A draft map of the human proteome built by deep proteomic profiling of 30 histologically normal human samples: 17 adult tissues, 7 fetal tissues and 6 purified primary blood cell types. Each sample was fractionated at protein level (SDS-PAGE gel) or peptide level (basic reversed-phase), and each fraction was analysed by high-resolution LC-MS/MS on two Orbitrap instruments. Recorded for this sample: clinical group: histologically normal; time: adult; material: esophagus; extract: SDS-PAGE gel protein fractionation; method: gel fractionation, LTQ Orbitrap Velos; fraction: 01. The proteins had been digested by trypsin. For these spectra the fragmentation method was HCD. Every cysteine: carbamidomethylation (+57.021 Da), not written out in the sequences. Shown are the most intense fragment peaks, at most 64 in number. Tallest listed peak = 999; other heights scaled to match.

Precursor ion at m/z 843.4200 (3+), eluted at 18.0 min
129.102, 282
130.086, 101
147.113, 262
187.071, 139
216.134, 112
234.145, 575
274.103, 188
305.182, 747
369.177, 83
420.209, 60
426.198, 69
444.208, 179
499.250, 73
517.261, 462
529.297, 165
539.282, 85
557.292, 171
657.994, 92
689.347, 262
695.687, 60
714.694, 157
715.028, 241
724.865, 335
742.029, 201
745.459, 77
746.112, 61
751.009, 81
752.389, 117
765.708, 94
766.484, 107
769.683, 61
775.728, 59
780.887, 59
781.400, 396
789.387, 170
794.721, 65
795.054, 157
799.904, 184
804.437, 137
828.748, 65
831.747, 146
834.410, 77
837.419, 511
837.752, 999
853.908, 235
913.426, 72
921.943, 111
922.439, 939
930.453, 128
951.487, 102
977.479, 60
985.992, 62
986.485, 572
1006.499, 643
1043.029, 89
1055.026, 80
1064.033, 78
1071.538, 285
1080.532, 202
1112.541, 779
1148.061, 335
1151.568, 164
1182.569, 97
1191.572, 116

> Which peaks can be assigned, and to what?
m/z 147.11: y1
m/z 234.15: y2
m/z 305.18: y3
m/z 420.21: y4
m/z 517.26: y5
m/z 930.45: y9
m/z 689.35: y13²⁺
m/z 724.87: y14²⁺
m/z 789.39: y15²⁺
m/z 853.91: y16²⁺
m/z 922.44: y17²⁺
m/z 986.49: y18²⁺
m/z 1043.03: y19²⁺
m/z 1071.54: y20²⁺
m/z 752.39: y21³⁺
m/z 781.40: y22³⁺
m/z 187.07: b2
m/z 274.10: b3
m/z 444.21: b5
m/z 557.29: b6
m/z 951.49: b9
m/z 1080.53: b10
m/z 1151.57: b11
m/z 799.90: b15²⁺
m/z 1006.50: b19²⁺
m/z 1055.03: b20²⁺
m/z 1112.54: b21²⁺
m/z 1148.06: b22²⁺
m/z 1191.57: b23²⁺
m/z 129.10: y1-H2O
m/z 130.09: y1-NH3
m/z 216.13: y2-H2O
m/z 499.25: y5-H2O
m/z 913.43: y9-NH3
m/z 977.48: y18-H2O²⁺
m/z 369.18: b4-H2O
m/z 426.20: b5-H2O
m/z 539.28: b6-H2O
m/z 804.44: b8-H2O
m/z 1182.57: b23-H2O²⁺
m/z 529.30: a6
m/z 837.42: p-H2O³⁺
m/z 837.75: p-NH3³⁺

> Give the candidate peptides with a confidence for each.
GESLGIKHEEAPGHRPTTNPN(+0.98)ASK, probability 99%